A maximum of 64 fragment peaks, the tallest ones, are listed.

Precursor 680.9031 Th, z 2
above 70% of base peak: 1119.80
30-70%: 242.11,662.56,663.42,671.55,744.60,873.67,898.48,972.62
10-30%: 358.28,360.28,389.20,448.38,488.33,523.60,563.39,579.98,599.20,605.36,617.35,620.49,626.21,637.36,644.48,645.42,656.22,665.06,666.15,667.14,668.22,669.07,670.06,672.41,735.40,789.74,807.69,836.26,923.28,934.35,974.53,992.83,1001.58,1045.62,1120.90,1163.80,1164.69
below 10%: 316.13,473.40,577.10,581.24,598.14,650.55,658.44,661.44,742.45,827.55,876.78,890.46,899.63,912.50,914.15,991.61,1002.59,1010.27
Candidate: IQFVEPLFVIR (99%)
Calculated monoisotopic mass: 1359.7915 Da; Precursor mass error: +0.1 ppm; Explained intensity: 36%; Bonds covered: 6 of 10; From protein: REH2-associated factor 2 (H2F2, Q584U2); Protein positions: 108-118; Neutral mass: 1359.792 Da; Order taken from the database: I1-Q2, P6-L7, V9-R11
Annotated peaks:
b2 242.11
b3 389.20
b4 488.33
b5 617.35
prec-H2O^2 671.55
y6 744.60
b7 827.55
y7 873.67
y8 972.62
b8 974.53
y9 1119.80
y9 iso1 1120.90

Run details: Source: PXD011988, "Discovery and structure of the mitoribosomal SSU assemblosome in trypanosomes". Sample from Trypanosoma brucei brucei TREU927. Recorded for this sample: strain: TREU927; material: affinity-purified mitoribosomal small subunit assembly intermediate. Digestion enzyme: trypsin. Instrument for these spectra: LTQ Orbitrap Elite. Fragment masses are of low resolution, good to about 0.5 m/z.